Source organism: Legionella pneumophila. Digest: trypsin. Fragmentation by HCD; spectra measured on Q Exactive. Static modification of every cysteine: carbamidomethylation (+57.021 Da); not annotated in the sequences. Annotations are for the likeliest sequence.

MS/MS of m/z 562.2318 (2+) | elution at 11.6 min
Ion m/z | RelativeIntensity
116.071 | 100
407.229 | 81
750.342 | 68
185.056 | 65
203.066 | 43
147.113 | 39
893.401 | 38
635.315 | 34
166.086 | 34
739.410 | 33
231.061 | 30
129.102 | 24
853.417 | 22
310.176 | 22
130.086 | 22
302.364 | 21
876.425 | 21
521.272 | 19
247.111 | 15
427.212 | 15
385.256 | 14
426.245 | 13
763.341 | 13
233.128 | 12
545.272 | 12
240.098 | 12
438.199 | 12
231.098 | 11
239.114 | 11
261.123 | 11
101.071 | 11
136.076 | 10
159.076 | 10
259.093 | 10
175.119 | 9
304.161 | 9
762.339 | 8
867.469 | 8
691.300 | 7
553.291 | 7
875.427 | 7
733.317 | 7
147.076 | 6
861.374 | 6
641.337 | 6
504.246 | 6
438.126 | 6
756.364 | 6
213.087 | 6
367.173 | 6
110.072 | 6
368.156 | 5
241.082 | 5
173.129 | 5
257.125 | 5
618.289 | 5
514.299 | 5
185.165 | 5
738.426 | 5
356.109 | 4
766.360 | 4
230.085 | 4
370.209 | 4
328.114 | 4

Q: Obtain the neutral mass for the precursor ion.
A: From (m/z − 1.00728) × 2 we get 1122.449 Da.

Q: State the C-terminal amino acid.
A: Lysine (K).

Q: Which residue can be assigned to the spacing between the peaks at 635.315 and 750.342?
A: Spacing 115.027 -> aspartate (D), residue mass 115.027.

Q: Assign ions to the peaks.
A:
- y1, 147.113
- y2, 310.176
- y3, 407.229
- y4, 521.272
- y5, 635.315
- y6, 750.342
- y7, 893.401
- b2, 231.061
- y1-H2O, 129.102
- y1-NH3, 130.086
- y4-NH3, 504.246
- y5-NH3, 618.289
- y6-NH3, 733.317
- y7-H2O²⁺, 438.199
- b3-H2O, 356.109
- a2, 203.066
- DE[+14.0157]-CO internal, 231.098
- PY-CO internal, 233.128
- DE[+14.0157]-H2O internal, 241.082
- DE[+14.0157] internal, 259.093
- PY internal, 261.123
- immonium Y, 136.076

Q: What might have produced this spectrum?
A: DDE[+14.0157]DNNPYK (confidence 90%)

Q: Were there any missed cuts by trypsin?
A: No, none.

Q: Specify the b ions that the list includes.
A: b2.

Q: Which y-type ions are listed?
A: y1, y2, y3, y4, y5, y6 and y7.